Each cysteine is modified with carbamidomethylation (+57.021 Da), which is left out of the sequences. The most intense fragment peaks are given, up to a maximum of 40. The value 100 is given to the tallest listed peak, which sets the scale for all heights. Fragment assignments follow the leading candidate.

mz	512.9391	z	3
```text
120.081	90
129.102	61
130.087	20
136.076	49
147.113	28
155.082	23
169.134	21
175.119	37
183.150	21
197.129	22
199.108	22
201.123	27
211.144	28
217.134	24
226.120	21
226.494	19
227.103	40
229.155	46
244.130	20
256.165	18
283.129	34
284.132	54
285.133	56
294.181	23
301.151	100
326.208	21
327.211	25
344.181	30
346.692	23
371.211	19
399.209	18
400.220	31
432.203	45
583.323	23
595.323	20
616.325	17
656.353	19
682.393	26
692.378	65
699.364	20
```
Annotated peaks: {"y1 +K": 147.113, "y2 +F": 294.181, "y5 +GPF": 595.323, "y6 +P": 692.378, "y6++": 346.692, "b2 +FH": 285.133, "b3 +F": 432.203, "b5 +IA": 616.325, "y1-H2O": 129.102, "y1-NH3": 130.087, "b6-H2O": 699.364, "ATQ internal": 301.151, "immonium F": 120.081}
Likeliest peptide: FHFIATQPGPFFK
Confidence: very strong, 99%
Modified residues: none
Elemental formula: C78H105N17O16
Share of listed intensity explained: 43%
Bond coverage: 7 of 12
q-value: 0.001

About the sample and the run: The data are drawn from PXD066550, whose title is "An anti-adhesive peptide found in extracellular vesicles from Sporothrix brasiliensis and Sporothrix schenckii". The origin of the sample is Sporothrix sp. The sample was digested using trypsin. The instrument in this experiment was Orbitrap Exploris 480; ions were fragmented by HCD.